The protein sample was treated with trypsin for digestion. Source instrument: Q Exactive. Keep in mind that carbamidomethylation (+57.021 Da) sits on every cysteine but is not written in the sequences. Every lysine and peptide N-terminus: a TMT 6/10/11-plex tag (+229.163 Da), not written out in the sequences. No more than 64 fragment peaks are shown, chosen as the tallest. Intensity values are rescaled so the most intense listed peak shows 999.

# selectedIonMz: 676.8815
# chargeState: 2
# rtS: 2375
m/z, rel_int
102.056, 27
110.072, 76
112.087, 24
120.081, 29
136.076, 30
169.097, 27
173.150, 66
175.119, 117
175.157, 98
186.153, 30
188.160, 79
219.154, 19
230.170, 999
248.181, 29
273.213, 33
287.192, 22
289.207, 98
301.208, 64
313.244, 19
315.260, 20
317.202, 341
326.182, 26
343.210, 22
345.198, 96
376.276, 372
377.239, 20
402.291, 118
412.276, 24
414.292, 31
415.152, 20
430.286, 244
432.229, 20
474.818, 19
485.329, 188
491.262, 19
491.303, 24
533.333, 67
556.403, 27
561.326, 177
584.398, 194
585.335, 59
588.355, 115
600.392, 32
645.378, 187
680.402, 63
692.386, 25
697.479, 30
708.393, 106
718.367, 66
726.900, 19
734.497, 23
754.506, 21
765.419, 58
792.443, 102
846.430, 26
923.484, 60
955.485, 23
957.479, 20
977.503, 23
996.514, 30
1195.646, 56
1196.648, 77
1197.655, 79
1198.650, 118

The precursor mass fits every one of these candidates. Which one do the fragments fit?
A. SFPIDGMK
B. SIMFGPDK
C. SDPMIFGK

B fits best.

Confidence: confident, 99%
Ion assignments: [(376.28, "y(1)"), (491.30, "y(2)"), (588.36, "y(3)"), (645.38, "y(4)"), (792.44, "y(5)"), (923.48, "y(6)"), (317.20, "b(1)"), (430.29, "b(2)"), (561.33, "b(3)"), (708.39, "b(4)"), (765.42, "b(5)"), (977.50, "b(7)"), (412.28, "b(2)-H2O"), (289.21, "a(1)"), (402.29, "a(2)"), (533.33, "a(3)"), (680.40, "a(4)"), (120.08, "imm. F"), (230.17, "whole tag")]